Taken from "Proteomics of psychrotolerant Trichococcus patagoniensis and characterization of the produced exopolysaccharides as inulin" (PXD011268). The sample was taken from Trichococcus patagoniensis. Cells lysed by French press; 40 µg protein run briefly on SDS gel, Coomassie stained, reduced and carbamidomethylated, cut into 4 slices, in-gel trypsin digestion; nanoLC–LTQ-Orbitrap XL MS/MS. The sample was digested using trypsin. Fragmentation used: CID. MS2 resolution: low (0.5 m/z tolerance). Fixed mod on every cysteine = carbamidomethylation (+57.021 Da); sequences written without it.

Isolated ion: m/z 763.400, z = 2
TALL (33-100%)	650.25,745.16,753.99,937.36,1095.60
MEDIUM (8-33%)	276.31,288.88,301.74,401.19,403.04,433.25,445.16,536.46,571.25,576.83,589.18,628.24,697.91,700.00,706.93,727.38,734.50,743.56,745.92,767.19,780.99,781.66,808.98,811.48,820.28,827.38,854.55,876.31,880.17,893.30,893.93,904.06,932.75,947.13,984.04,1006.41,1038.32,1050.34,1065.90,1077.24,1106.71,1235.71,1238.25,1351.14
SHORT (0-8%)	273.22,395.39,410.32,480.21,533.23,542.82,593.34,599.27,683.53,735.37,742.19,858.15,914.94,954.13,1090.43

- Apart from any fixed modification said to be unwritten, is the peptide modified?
  No modifications to list.

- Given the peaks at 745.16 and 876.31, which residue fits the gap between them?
  Observed difference: 131.15. Matching residue: methionine (M). Residue mass: 131.04.

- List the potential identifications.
  IGFIGTGVMGSSMIR
P(correct): 99%

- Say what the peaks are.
  b(8) at 745.16, y(11) at 1095.60, y(6) at 650.25, p-H2O²⁺ at 753.99, y(9) at 937.36, b(8)-H2O at 727.38, y(8) at 880.17, a(4) at 403.04, y(10) at 1038.32, y(7) at 780.99, b(13) at 1238.25, y(11)-H2O at 1077.24, b(6)-H2O at 571.25, y(14)²⁺ at 706.93, b(7)-H2O at 628.24, b(6) at 589.18, b(9) at 876.31, b(9)-H2O at 858.15, y(5) at 593.34

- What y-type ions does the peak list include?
  y5, y6, y7, y8, y9, y10, y11 and y14.